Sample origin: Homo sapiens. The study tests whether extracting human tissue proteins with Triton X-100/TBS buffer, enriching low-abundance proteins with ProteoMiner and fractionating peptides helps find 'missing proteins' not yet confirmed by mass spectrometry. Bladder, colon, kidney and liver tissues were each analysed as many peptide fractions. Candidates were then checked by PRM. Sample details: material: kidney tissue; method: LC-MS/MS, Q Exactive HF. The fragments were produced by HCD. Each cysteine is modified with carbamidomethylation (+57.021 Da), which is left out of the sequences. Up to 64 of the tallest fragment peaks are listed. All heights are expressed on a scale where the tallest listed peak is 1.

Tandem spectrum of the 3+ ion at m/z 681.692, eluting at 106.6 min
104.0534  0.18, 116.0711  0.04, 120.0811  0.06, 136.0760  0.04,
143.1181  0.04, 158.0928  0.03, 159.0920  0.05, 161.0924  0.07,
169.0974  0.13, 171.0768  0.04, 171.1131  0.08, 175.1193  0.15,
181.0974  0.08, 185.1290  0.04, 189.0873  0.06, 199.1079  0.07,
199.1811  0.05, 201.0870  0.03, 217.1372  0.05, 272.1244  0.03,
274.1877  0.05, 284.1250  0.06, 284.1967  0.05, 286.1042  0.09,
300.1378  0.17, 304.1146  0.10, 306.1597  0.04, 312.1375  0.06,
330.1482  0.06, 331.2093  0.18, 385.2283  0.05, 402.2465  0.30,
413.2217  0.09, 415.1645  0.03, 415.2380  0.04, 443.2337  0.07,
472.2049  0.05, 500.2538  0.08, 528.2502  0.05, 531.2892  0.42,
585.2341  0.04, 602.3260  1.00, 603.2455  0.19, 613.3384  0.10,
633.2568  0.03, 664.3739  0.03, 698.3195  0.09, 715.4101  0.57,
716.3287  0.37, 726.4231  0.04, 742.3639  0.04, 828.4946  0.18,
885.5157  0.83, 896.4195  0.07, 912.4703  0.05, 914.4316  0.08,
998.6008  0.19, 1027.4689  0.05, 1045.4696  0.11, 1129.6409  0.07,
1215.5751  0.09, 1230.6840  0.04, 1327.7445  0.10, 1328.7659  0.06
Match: TSDPAMLPTMIGLLAEAGVR (99%)
Modifications: none
Bonds covered: 17 of 19
Residues whose order the peaks leave open: T1-S2, P4-A5
Fragment annotation:
  104.0534 imm M
  143.1181 internal IG-CO
  158.0928 y1-NH3
  161.0924 a2
  169.0974 internal PA
  171.0768 b2-H2O
  171.1131 internal IG
  175.1193 y1
  181.0974 internal PT-H2O
  185.1290 internal LA
  189.0873 b2
  199.1079 internal PT
  201.0870 internal AE
  272.1244 internal AEA
  274.1877 y2
  284.1250 internal DPA
  284.1967 internal IGL
  286.1042 b3-H2O
  300.1378 internal PAM
  304.1146 b3
  312.1375 internal PTM-H2O
  330.1482 internal PTM
  331.2093 y3
  402.2465 y4
  413.2217 internal PAML
  415.1645 internal DPAM
  415.2380 internal MIGL
  443.2337 internal MLPT
  472.2049 b5
  500.2538 internal PTMIG
  531.2892 y5
  585.2341 b6-H2O
  602.3260 y6
  603.2455 b6
  613.3384 internal PTMIGL
  664.3739 y13 2+
  698.3195 b7-H2O
  715.4101 y7
  716.3287 b7
  828.4946 y8
  885.5157 y9
  896.4195 b9-H2O
  914.4316 b9
  998.6008 y10
  1027.4689 b10-H2O
  1045.4696 b10
  1129.6409 y11
  1215.5751 b12
  1230.6840 y12
  1327.7445 y13